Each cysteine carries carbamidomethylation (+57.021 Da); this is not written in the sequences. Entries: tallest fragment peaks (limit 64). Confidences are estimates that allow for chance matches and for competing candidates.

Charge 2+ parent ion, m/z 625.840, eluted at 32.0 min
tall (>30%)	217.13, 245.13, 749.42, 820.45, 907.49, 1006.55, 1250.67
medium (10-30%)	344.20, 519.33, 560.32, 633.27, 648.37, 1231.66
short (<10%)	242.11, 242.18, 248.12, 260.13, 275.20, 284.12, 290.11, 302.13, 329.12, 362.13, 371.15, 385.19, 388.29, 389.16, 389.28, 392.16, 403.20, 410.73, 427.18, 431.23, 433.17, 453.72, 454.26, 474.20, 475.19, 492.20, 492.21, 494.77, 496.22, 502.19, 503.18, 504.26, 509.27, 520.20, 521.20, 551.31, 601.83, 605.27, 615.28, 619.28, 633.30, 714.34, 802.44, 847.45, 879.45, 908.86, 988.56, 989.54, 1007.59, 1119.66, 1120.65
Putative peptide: MLVSATEMLKK
Est. probability: 99%
Matched intensity: 80%
Cleavages seen: 9 of 10
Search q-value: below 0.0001
Peak identities: y9 (1006.55), y8 (907.49), p (1250.67), a2 (217.13), b2 (245.13), y7 (820.45), y6 (749.42), b3 (344.20), y10^2 (560.32), y5 (648.37), y4 (519.33), b4 (431.23), y9-H2O^2 (494.77), b7-H2O (714.34), y7-H2O (802.44), y3 (388.29), int. LK (242.18), int. SATE (389.16), y7^2 (410.73), y8^2 (454.26), y10 (1119.66), y2 (275.20), y10-H2O^2 (551.31), y9-NH3 (989.54), y9-H2O (988.56)

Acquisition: Protease: trypsin.